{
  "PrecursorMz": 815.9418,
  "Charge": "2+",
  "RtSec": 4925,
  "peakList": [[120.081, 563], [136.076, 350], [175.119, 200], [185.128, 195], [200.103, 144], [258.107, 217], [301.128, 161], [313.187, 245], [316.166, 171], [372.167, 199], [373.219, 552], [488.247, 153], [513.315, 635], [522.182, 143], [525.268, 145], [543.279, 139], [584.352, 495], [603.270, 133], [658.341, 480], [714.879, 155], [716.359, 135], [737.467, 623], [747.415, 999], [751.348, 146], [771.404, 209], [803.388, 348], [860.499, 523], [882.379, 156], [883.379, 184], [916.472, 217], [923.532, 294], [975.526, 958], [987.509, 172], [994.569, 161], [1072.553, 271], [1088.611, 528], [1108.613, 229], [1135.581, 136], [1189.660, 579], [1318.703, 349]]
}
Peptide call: IAQETLDIYAPLAGR (0.99)
Modified residues: none; Molecular formula: C73H119N19O23; Monoisotopic mass: 1629.8726 Da; Explained intensity: 54%; Precursor neutral mass: 1629.869 Da; Residues the ladder does not order: I1-A2, P11-G14
Ion assignments: 136.076 (Imm-Y); 175.119 (y1); 185.128 (b2); 200.103 (int AQ); 258.107 (int QE); 313.187 (b3); 513.315 (y5); 525.268 (b5-H2O); 543.279 (b5); 584.352 (y6); 714.879 (y13-H2O^2); 747.415 (y7); 860.499 (y8); 975.526 (y9); 1088.611 (y10); 1189.660 (y11); 1318.703 (y12)
Likely co-fragmented peptide: M(+15.99)YVHTSFPNNTFALDLSDPTR (3+, m/z 814.72): 373.219 (y3); 488.247 (y4); 803.388 (y7); 882.379 (b7); 916.472 (y8); 987.509 (y9)

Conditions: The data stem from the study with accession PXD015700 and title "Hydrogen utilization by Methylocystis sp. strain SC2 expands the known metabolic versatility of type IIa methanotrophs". The sample under study is from Methylocystis hydrogenophila. Conditions of this sample: strain: SC2; material: cells. Digestion of the proteins employed trypsin. The instrument in this experiment was Q Exactive.